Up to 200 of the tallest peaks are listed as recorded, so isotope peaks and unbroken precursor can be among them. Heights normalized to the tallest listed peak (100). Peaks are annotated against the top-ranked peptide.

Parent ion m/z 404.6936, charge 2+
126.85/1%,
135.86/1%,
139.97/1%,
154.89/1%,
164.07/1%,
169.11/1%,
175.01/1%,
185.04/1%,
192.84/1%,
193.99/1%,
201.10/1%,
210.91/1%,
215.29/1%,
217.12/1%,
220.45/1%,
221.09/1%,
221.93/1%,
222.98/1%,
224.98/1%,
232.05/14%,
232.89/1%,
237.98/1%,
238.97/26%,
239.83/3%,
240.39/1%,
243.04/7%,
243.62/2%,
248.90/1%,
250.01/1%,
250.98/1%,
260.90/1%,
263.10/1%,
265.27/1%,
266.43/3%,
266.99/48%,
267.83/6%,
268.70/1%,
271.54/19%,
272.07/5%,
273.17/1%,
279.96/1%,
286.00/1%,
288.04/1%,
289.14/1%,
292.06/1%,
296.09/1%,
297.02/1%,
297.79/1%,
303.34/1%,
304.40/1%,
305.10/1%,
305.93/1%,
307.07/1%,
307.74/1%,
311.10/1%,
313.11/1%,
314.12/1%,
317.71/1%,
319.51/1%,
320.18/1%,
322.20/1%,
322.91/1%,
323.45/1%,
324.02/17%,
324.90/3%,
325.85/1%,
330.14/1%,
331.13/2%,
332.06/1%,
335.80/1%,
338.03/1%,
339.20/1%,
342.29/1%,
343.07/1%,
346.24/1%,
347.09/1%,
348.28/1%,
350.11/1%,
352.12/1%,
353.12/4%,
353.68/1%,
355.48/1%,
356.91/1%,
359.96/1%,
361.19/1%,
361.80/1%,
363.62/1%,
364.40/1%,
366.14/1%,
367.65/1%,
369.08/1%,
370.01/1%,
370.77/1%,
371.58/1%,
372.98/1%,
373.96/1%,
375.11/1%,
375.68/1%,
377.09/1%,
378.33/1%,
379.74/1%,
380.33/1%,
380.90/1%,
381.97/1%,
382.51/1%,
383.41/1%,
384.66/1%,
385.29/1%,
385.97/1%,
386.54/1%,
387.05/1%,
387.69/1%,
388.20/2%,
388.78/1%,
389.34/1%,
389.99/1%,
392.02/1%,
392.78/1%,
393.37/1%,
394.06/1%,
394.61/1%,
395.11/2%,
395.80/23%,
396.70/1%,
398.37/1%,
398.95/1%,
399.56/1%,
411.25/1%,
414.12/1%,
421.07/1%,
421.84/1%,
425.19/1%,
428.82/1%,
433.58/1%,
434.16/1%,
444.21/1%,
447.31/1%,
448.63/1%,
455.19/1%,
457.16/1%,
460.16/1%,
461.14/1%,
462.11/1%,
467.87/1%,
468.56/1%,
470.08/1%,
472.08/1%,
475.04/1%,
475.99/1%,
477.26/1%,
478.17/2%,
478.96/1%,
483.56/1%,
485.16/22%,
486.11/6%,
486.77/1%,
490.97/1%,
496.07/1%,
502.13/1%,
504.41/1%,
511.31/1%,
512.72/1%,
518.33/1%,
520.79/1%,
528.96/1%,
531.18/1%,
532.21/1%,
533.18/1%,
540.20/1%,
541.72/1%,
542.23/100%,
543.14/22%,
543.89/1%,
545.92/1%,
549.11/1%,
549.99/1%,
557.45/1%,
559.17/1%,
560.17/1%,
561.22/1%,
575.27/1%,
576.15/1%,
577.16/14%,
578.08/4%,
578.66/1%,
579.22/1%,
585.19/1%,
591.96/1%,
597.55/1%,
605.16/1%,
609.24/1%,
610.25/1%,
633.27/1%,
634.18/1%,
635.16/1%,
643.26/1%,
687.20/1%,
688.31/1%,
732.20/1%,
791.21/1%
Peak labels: 542.23 -> y6 | 266.99 -> b2 | 238.97 -> a2 | 395.80 -> p-H2O++ | 543.14 -> y6 isotope | 485.16 -> y5 | 271.54 -> y6++ | 324.02 -> b3 | 232.05 -> y2 | 577.16 -> b6 | 243.04 -> y5++ | 486.11 -> y5 isotope | 353.12 -> y7++ | 578.08 -> b6 isotope | 388.20 -> y4 | 331.13 -> y3
Peptide candidates:
#1 CYGPGVGR: confident, 99%
Calculated mass: 807.3698 Da | Explained intensity: 82% | Bond coverage: 6 of 7 | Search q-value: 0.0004 | From protein: CD5 antigen-like (CD5L, O43866) | Organism: Homo sapiens

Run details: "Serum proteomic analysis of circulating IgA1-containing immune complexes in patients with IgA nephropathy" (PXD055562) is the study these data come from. Sample origin: Homo sapiens. Proteins were digested with trypsin. The instrument in this experiment was LTQ Orbitrap Velos. Expect fragment mass errors of up to 0.5 m/z.